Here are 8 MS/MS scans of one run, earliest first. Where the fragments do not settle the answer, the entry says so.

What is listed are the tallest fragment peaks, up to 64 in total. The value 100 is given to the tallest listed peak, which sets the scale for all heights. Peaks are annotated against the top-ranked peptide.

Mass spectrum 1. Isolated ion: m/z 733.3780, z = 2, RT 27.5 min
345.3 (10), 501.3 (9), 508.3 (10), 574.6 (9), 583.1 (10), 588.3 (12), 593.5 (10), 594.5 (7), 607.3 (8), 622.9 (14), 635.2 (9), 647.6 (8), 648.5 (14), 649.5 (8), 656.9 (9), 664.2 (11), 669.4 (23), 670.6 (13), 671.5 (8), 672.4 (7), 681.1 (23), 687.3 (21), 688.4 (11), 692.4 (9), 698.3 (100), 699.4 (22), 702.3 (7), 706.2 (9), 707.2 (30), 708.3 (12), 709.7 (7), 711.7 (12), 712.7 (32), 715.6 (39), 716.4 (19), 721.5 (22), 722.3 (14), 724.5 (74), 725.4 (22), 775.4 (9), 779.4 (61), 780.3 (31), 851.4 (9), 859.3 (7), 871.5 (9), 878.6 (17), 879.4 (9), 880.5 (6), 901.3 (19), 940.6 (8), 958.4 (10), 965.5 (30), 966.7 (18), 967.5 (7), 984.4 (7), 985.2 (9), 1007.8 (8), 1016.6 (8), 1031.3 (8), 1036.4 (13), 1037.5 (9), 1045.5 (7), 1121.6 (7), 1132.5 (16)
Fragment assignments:
345.3	y3
508.3	y4
607.3	y5
664.2	y6
779.4	y7
878.6	y8
965.5	y9
1036.4	y10
648.5	y12++
501.3	b5
588.3	b6
687.3	b7
859.3	b9
958.4	b10
1121.6	b11
669.4	b7-H2O
724.5	p-H2O++
670.6	b7-H2O isotope
688.4	b7 isotope
780.3	y7 isotope
966.7	y9 isotope
1037.5	y10 isotope
Proposed peptide: GLMQASVN(+0.98)GVYVAR
Confidence: very high, 98%

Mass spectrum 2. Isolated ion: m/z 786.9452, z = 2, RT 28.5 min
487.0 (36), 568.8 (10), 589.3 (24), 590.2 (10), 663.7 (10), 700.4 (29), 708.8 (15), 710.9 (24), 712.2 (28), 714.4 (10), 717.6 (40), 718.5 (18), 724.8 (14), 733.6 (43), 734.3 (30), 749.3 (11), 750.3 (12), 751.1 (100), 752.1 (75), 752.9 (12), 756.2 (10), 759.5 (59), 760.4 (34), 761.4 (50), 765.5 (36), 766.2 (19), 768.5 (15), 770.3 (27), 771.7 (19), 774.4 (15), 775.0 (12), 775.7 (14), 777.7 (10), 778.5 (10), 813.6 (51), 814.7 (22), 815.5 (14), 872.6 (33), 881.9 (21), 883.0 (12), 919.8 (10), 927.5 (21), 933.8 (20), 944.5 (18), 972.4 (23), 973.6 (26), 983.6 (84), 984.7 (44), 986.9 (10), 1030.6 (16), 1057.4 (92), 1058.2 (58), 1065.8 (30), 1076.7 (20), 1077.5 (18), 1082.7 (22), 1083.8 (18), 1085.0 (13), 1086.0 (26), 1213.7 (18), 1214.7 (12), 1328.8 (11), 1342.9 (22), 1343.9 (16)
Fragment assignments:
700.4	y7
813.6	y8
983.6	y10
1082.7	y11
1213.7	y12
1342.9	y13
589.3	b5
759.5	b7
872.6	b8
1030.6	b10
1328.8	b13
777.7	p-H2O++
590.2	b5 isotope
760.4	b7 isotope
814.7	y8 isotope
984.7	y10 isotope
1083.8	y11 isotope
1214.7	y12 isotope
1343.9	y13 isotope
Proposed peptide: TKEMVGILSAINAPK as its M+1 isotope
Confidence: very high, 99%

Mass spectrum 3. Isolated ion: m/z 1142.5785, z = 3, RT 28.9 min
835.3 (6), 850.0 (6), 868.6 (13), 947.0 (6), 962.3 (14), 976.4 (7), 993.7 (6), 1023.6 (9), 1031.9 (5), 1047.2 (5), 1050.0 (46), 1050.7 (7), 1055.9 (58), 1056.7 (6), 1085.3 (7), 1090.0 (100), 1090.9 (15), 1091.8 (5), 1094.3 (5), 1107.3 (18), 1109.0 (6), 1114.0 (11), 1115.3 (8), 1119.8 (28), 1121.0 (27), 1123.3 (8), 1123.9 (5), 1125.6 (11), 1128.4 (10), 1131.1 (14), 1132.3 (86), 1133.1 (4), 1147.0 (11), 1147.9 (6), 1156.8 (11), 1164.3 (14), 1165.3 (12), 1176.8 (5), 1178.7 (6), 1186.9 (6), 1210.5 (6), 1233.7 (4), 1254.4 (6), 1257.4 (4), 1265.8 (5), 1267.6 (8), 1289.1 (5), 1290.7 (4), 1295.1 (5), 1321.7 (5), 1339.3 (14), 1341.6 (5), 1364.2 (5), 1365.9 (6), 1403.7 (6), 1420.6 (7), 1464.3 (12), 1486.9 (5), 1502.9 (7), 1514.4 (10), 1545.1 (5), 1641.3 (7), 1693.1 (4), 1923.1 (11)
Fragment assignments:
993.7	y10
1923.1	y19
962.3	y19++
1047.2	y21++
1289.1	y27++
1514.4	y31++
1055.9	y32+++
1233.7	b12
1502.9	b15
Proposed peptide: YPHTHIVASGLGVGLPEGQMGNSEVGHLNLGAGR as its M+1 isotope
Confidence: moderate, 65%
Next best: YPHTHIVASGLGVGLPEGQMGN(+0.98)SEVGHLNLGAGR, very low, 10%; YPHTHIVASGLGVGLPEGQ(+0.98)MGNSEVGHLNLGAGR, very low, 5%
Deamidation and a 13C precursor both add about 1 Da.

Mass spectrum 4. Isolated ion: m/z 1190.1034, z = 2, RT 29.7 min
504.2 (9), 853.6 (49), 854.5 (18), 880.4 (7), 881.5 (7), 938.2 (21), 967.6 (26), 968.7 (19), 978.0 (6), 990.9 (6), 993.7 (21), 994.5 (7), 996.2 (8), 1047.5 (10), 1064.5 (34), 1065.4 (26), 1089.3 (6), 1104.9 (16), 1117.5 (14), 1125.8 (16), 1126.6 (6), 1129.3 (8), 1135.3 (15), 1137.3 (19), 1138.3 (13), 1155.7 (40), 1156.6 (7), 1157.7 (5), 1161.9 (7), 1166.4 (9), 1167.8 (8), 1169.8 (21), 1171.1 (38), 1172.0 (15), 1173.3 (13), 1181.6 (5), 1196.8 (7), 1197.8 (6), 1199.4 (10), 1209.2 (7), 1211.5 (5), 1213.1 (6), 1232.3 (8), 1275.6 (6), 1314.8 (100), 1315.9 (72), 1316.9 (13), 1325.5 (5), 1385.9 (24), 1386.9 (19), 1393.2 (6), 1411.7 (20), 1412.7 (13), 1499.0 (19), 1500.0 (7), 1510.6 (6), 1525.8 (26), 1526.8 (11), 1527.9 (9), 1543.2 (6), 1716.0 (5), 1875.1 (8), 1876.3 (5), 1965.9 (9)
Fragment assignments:
853.6	y8
967.6	y9
1314.8	y12
1385.9	y13
1499.0	y14
1875.1	y17
938.2	y17++
1125.8	y20++
504.2	b4
880.4	b7
1064.5	b9
1411.7	b12
1525.8	b13
1047.5	b9-NH3
854.5	y8 isotope
968.7	y9 isotope
1065.4	b9 isotope
1315.9	y12 isotope
1386.9	y13 isotope
1412.7	b12 isotope
1500.0	y14 isotope
1526.8	b13 isotope
Proposed peptide: KMEDC(+57.02)SELAPLHNPANLIGIR as its M+1 isotope
Confidence: high, 90%

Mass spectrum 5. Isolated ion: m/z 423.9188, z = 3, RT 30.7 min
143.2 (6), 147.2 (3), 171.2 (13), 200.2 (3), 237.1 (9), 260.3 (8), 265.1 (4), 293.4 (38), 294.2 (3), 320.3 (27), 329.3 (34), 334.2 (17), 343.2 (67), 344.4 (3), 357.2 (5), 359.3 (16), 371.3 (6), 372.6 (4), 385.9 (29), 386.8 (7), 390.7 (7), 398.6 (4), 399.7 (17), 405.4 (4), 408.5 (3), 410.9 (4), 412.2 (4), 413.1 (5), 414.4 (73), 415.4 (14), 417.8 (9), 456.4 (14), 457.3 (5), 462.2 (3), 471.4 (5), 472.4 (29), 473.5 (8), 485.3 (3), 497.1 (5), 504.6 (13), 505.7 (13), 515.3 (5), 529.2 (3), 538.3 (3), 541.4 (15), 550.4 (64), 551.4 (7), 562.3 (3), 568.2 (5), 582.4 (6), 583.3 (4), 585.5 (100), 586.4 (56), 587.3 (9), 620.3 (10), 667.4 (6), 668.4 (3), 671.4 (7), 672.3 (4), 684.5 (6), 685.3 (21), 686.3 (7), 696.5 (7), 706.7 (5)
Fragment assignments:
147.2	y1
260.3	y2
359.3	y3
472.4	y4
585.5	y5
684.5	y6
371.3	y7++
550.4	y11++
171.2	b2
357.2	b4
529.2	b6
685.3	b8
399.7	b9++
456.4	b10++
505.7	b11++
541.4	y11-H2O++
143.2	a2
293.4	y5++ or b7++
343.2	b8++ or y6++
473.5	y4 isotope
686.3	b8 isotope
Proposed peptide: AVDAGN(+0.98)GVLLVIK
Confidence: high, 95%

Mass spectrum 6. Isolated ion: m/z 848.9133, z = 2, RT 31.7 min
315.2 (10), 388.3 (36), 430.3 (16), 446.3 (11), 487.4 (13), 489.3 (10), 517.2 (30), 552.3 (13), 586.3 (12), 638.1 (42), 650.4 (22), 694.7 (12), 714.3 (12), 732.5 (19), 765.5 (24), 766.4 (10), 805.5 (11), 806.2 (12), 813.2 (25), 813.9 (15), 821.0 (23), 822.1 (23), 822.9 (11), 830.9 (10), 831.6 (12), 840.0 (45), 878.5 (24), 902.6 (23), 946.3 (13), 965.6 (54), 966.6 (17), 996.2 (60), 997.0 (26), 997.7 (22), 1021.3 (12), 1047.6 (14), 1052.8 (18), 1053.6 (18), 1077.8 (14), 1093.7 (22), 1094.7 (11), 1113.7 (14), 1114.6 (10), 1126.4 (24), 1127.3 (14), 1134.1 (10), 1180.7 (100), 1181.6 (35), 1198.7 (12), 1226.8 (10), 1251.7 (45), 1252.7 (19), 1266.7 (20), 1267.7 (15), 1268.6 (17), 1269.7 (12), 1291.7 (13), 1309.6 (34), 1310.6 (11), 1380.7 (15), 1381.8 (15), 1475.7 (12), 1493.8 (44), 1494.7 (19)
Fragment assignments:
388.3	y4
487.4	y5
650.4	y6
765.5	y7
878.5	y8
965.6	y9
1093.7	y10
1180.7	y11
1251.7	y12
446.3	b4
517.2	b5
732.5	b7
1047.6	b10
1309.6	b12
1380.7	b13
1493.8	b14
315.2	b3-H2O
586.3	b6-H2O
714.3	b7-H2O
1291.7	b12-H2O
1475.7	b14-H2O
489.3	a5
840.0	p-H2O++
766.4	y7 isotope
966.6	y9 isotope
1094.7	y10 isotope
1181.6	y11 isotope
1252.7	y12 isotope
1310.6	b12 isotope
1381.8	b13 isotope
1494.7	b14 isotope
Proposed peptide: N(+0.98)GC(+57.02)LASQSIDYVALGK
Confidence: very high, 98%

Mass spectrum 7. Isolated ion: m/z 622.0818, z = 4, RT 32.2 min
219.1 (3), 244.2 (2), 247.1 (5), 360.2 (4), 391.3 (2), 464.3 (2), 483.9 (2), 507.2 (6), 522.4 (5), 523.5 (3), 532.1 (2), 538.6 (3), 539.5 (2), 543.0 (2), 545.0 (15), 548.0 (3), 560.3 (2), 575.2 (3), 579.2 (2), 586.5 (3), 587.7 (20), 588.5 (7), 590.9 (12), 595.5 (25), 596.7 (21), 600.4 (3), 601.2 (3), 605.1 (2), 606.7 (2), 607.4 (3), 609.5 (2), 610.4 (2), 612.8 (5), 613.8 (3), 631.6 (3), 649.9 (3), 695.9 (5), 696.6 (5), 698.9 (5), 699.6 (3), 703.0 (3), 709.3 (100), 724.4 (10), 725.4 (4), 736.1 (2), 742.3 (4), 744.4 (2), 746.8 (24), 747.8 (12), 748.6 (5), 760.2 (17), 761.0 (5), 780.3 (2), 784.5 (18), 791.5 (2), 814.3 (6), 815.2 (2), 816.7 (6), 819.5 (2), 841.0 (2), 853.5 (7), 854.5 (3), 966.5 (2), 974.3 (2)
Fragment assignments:
391.3	y3
724.4	y6
853.5	y7
966.5	y8
631.6	b11++
695.9	b12++
760.2	b13++
545.0	b14+++
587.7	b15+++
725.4	y6 isotope
854.5	y7 isotope
Proposed peptide: IIHLHHSVPNLEQLEGEFFPK as its M+1 isotope
Confidence: very high, 99%

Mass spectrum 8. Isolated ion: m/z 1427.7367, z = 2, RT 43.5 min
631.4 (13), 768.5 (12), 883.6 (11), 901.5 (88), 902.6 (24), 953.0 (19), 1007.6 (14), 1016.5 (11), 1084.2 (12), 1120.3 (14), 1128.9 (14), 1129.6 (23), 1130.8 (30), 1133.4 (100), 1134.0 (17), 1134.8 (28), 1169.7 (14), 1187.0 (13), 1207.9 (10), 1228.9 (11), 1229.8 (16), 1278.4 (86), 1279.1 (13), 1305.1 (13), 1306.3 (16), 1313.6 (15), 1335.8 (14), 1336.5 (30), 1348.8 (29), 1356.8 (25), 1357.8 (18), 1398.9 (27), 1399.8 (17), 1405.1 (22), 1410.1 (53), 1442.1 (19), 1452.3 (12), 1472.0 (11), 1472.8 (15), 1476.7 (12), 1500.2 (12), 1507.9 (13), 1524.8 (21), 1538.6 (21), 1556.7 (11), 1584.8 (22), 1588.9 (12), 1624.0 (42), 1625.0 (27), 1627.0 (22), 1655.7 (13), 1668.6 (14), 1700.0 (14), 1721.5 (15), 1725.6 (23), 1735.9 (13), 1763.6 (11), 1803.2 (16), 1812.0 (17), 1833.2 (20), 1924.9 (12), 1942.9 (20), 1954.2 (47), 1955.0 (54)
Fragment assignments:
901.5	y8
1016.5	y9
1129.6	y10
1228.9	y11
1356.8	y12
1472.0	y13
1584.8	y14
1700.0	y15
1278.4	y23++
1335.8	y24++
1627.0	b15
1954.2	b18
883.6	y8-H2O
1812.0	y16-NH3
1924.9	y17-NH3
902.6	y8 isotope
1357.8	y12 isotope
1955.0	b18 isotope
Proposed peptide: ALNALN(+0.98)SEVLEDLDKVIDGVDLDNIR
Confidence: low, 50%
Next best: ALN(+0.98)ALNSEVLEDLDKVIDGVDLDNIR, low, 40%
The doubt is over which residue is modified.

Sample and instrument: The analysed material came from Eubacterium limosum. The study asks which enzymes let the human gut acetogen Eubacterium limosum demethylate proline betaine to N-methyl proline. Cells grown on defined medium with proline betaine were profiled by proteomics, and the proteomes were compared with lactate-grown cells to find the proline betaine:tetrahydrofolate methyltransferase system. The protein sample was treated with trypsin for digestion. The peptides were measured on Orbitrap Fusion. Expect fragment mass errors of up to 0.5 m/z.